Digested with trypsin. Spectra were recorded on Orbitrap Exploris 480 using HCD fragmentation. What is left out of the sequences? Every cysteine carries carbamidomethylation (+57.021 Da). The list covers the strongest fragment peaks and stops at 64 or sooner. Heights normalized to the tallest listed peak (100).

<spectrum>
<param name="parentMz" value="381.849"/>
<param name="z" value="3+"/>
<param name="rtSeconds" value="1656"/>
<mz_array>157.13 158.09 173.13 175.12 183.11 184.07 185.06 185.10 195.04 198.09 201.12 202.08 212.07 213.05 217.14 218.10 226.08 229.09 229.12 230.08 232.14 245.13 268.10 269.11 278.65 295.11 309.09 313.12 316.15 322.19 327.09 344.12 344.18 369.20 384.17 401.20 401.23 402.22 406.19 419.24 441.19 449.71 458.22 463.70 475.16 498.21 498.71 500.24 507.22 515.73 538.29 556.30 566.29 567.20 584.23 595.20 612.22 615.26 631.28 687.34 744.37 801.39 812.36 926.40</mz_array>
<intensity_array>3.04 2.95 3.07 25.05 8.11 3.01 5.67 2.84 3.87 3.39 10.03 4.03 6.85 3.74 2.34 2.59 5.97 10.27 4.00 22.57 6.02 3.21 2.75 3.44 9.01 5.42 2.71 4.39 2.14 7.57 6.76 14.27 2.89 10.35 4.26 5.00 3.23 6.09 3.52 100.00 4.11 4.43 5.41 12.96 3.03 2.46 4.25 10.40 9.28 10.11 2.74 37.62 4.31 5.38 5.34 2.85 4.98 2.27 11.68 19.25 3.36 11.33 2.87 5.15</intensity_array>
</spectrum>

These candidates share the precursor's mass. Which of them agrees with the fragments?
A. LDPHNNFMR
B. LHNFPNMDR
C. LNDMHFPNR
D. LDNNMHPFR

D - LDNNMHPFR. b and y ions matched to peaks: 4 for A, 2 for B, 4 for C and 12 for D.

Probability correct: 99%
Annotation: y1-NH3 at 158.09, y1 at 175.12, a2 at 201.12, int. DN-CO at 202.08, int. PF-CO at 217.14, int. NN at 229.09, b2 at 229.12, int. DN at 230.08, int. PF at 245.13, int. MH at 269.11, y4(2+) at 278.65, y2 at 322.19, int. DNN at 344.12, y5(2+) at 344.18, y6(2+) at 401.20, y3-H2O at 401.23, y3-NH3 at 402.22, y3 at 419.24, y7-NH3(2+) at 449.71, y7(2+) at 458.22, int. DNNM at 475.16, y8-NH3(2+) at 507.22, y8(2+) at 515.73, y4-H2O at 538.29, y4 at 556.30, y5 at 687.34, y6 at 801.39